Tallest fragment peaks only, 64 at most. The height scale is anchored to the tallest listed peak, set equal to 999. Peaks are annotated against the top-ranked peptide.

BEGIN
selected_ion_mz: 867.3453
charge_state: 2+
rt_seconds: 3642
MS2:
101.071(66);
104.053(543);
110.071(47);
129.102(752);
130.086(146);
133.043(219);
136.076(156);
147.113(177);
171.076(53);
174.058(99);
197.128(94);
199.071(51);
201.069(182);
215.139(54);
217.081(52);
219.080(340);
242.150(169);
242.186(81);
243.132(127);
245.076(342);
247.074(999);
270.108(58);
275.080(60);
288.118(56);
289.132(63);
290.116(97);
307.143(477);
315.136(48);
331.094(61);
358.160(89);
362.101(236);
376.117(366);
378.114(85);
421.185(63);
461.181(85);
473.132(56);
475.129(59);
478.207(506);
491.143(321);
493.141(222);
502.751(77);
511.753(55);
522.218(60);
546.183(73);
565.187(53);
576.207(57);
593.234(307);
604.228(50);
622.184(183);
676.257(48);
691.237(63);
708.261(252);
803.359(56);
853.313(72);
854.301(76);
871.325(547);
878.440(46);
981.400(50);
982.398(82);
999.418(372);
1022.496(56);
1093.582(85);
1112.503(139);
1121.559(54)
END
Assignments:
* 147.113 = y_1 +K
* 307.143 = y_2 +C[Carbamidomethyl]
* 421.185 = y_3 +N
* 478.207 = y_4 +G
* 593.234 = y_5 +D
* 708.261 = y_6 +D
* 871.325 = y_7 +Y
* 999.418 = y_8 +K
* 1112.503 = y_9 +I
* 247.074 = b_2 +MD
* 378.114 = b_3 +M
* 493.141 = b_4 +D
* 622.184 = b_5 +E
* 129.102 = y_1-H2O
* 130.086 = y_1-NH3
* 289.132 = y_2-H2O
* 290.116 = y_2-NH3
* 461.181 = y_4-NH3
* 576.207 = y_5-NH3
* 691.237 = y_6-NH3
* 853.313 = y_7-H2O
* 854.301 = y_7-NH3
* 981.400 = y_8-H2O
* 982.398 = y_8-NH3
* 475.129 = b_4-H2O
* 219.080 = a_2
* 215.139 = internal EI-CO
* 217.081 = internal DE-CO
* 242.186 = internal IK
* 243.132 = internal EI
* 245.076 = internal DE
* 275.080 = internal NC[Carbamidomethyl]
* 358.160 = internal DEI
* 362.101 = internal DMD
* 376.117 = internal MDE
* 491.143 = internal DMDE
* 522.218 = internal KYDD
* 104.053 = immonium M
* 133.043 = immonium C(cam)
* 136.076 = immonium Y
Candidate peptides:
1. MDMDEIKYDDGNC[Carbamidomethyl]K: firm, 99%
PTMs: carbamidomethylation on C13 | Chemical formula: C69H108N18O28S3 | Mass error: +1.0 ppm | Bond coverage: 12 of 13 | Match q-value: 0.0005 | Specificity: one end was not made by the enzyme | Order not shown by the fragments: M1-D2

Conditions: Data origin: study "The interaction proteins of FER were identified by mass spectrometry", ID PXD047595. Sample species: Arabidopsis thaliana. Recorded for this sample: genotype: FER-GFP transgenic; treatment: FER-GFP pull-down. Cleaved with trypsin. The fragmentation method was HCD, and the measurements were made on Q Exactive Plus.